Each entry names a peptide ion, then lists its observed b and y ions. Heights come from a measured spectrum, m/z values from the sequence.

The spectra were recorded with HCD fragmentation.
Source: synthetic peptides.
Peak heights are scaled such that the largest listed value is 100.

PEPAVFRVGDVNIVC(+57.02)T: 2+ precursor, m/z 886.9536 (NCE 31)
```
120.066, 1 <y(1)>
227.103, 70 <b(2)>
280.096, 100 <y(2)>
324.155, 4 <b(3)>
379.165, 17 <y(3)>
395.193, 9 <b(4)>
494.261, 8 <b(5)>
534.777, 2 <b(10)++>
584.311, 8 <b(11)++>
606.292, 2 <y(5)>
641.329, 92 <b(6)>
641.333, 92 <b(12)++>
697.875, 43 <b(13)++>
747.409, 10 <b(14)++>
773.906, 8 <y(14)++>
797.430, 11 <b(7)>
827.424, 6 <b(15)++>
896.499, 9 <b(8)>
953.520, 5 <b(9)>
1068.547, 22 <b(10)>
1132.578, 5 <y(10)>
1167.616, 12 <b(11)>
1279.646, 16 <y(11)>
1281.659, 22 <b(12)>
1378.715, 6 <y(12)>
1394.743, 23 <b(13)>
1449.752, 2 <y(13)>
1493.811, 27 <b(14)>
1546.805, 28 <y(14)>
```

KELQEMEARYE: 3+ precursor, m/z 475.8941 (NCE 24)
```
148.060, 23 <y(1)>
250.147, 2 <b(4)++>
258.145, 2 <b(2)>
311.124, 4 <y(2)>
314.669, 8 <b(5)++>
334.156, 2 <y(5)++>
371.229, 12 <b(3)>
399.676, 8 <y(6)++>
467.225, 9 <y(3)>
499.287, 16 <b(4)>
538.262, 66 <y(4)>
558.279, 6 <b(9)++>
628.330, 76 <b(5)>
667.305, 100 <y(5)>
759.371, 12 <b(6)>
798.345, 18 <y(6)>
927.388, 2 <y(7)>
```

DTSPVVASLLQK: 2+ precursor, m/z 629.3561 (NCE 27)
```
147.113, 4 <y(1)>
217.082, 7 <b(2)>
275.171, 3 <y(2)>
304.114, 3 <b(3)>
379.742, 1 <y(7)++>
388.255, 4 <y(3)>
401.167, 2 <b(4)>
429.276, 1 <y(8)++>
477.803, 100 <y(9)++>
500.235, 5 <b(5)>
501.340, 3 <y(4)>
521.319, 31 <y(10)++>
588.372, 13 <y(5)>
599.304, 4 <b(6)>
659.409, 33 <y(6)>
670.341, 1 <b(7)>
757.373, 1 <b(8)>
758.477, 39 <y(7)>
857.545, 11 <y(8)>
870.457, 1 <b(9)>
954.598, 45 <y(9)>
983.541, 1 <b(10)>
1041.630, 12 <y(10)>
```

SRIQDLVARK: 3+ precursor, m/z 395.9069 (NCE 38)
```
122.574, 1 <b(2)++>
147.113, 5 <y(1)>
187.629, 3 <y(3)++>
237.163, 2 <y(4)++>
243.145, 2 <b(4)++>
244.140, 28 <b(2)>
300.659, 1 <b(5)++>
303.214, 4 <y(2)>
357.224, 27 <b(3)>
374.251, 65 <y(3)>
473.319, 56 <y(4)>
485.283, 14 <b(4)>
586.404, 8 <y(5)>
600.310, 100 <b(5)>
701.430, 5 <y(6)>
713.394, 6 <b(6)>
812.462, 1 <b(7)>
```

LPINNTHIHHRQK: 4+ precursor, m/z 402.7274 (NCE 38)
```
147.113, 32 <y(1)>
211.144, 30 <b(2)>
409.741, 16 <y(6)++>
431.272, 25 <y(3)>
528.794, 25 <y(8)++>
568.331, 96 <y(4)>
642.837, 77 <y(10)++>
699.379, 25 <y(11)++>
705.390, 100 <y(5)>
818.474, 50 <y(6)>
```

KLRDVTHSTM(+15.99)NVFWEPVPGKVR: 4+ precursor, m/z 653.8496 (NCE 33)
```
175.119, 15 <y(1)>
186.124, 2 <y(5)+++>
274.187, 2 <y(2)>
278.682, 30 <y(5)++>
328.216, 1 <y(6)++>
376.742, 5 <y(7)++>
425.748, 1 <b(7)++>
433.887, 3 <b(11)+++>
459.304, 9 <y(4)>
466.910, 2 <b(12)+++>
469.264, 2 <b(8)++>
513.314, 1 <b(4)>
519.788, 1 <b(9)++>
556.357, 100 <y(5)>
577.959, 3 <b(14)+++>
588.303, 1 <y(15)+++>
593.306, 3 <b(10)++>
612.383, 2 <b(5)>
650.327, 26 <b(11)++>
655.425, 4 <y(6)>
699.862, 31 <b(12)++>
752.478, 49 <y(7)>
773.396, 33 <b(13)++>
866.435, 17 <b(14)++>
930.957, 19 <b(15)++>
1067.600, 3 <y(9)>
```

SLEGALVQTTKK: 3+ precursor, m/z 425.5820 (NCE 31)
```
147.113, 44 <y(1)>
201.123, 69 <b(2)>
275.208, 22 <y(2)>
303.184, 4 <y(5)++>
352.719, 15 <y(6)++>
376.255, 19 <y(3)>
409.261, 22 <y(7)++>
444.779, 17 <y(8)++>
458.225, 7 <b(5)>
473.290, 37 <y(9)++>
477.303, 49 <y(4)>
537.811, 29 <y(10)++>
605.362, 92 <y(5)>
704.430, 100 <y(6)>
817.514, 41 <y(7)>
888.551, 8 <y(8)>
945.573, 11 <y(9)>
```

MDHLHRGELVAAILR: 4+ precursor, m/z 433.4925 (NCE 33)
```
175.119, 44 <y(1)>
201.147, 6 <y(3)++>
288.203, 62 <y(2)>
326.152, 2 <b(8)+++>
384.134, 15 <b(3)>
395.693, 4 <b(6)++>
401.287, 56 <y(3)>
424.203, 3 <b(7)++>
471.293, 3 <y(9)++>
472.324, 67 <y(4)>
488.725, 100 <b(8)++>
497.218, 5 <b(4)>
543.361, 58 <y(5)>
545.267, 76 <b(9)++>
594.801, 24 <b(10)++>
630.319, 20 <b(11)++>
665.838, 3 <b(12)++>
976.442, 10 <b(8)>
1089.526, 7 <b(9)>
```